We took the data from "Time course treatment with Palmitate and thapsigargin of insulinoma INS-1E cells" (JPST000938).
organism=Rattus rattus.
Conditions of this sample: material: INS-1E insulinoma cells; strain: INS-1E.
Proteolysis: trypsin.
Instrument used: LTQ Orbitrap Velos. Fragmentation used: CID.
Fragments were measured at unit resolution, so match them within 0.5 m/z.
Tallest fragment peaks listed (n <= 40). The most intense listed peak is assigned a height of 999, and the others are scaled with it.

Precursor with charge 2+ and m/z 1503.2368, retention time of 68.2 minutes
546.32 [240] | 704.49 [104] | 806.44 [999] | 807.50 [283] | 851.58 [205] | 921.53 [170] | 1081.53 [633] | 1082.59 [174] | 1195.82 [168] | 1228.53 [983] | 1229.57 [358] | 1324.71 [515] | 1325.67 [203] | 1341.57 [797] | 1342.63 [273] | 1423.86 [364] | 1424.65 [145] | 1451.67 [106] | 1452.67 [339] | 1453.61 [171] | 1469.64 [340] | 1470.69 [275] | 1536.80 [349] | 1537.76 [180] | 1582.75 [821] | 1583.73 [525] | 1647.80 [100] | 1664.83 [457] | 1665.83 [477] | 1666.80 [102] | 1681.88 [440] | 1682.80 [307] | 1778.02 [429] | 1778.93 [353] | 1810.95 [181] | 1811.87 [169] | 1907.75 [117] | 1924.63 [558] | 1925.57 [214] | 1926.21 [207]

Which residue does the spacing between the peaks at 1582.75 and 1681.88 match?
Gap of 99.13 observed, consistent with residue mass 99.07 for valine (V).

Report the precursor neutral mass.
3004.459 Da, i.e. (m/z − 1.00728) × 2.

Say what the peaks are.
806.44 y7, 921.53 y8, 1228.53 y10, 1341.57 y11, 1469.64 y12, 1582.75 y13, 1681.88 y14, 1810.95 y15, 546.32 b2, 704.49 b4, 851.58 b5, 1195.82 b8, 1324.71 b9, 1423.86 b10, 1536.80 b11, 1664.83 b12, 1778.02 b13, 1451.67 y12-H2O, 1452.67 y12-NH3, 1647.80 b12-NH3, 1081.53 y9 or b7, 807.50 y7 M+1, 1229.57 y10 M+1, 1325.67 b9 M+1, 1342.63 y11 M+1, 1453.61 y12-NH3 M+1, 1470.69 y12 M+1, 1537.76 b11 M+1, 1583.73 y13 M+1, 1665.83 b12 M+1, 1682.80 y14 M+1, 1778.93 b13 M+1, 1811.87 y15 M+1

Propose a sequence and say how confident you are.
(+304.21)-LQTGFTENEVLQIFC(+57.02)DTC(+57.02)EAVAR - 0.99

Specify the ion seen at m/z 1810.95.
m/z 1810.95 is assigned as y15, that is, the last 15 residues (EVLQIFCDTCEAVAR), charge 1+.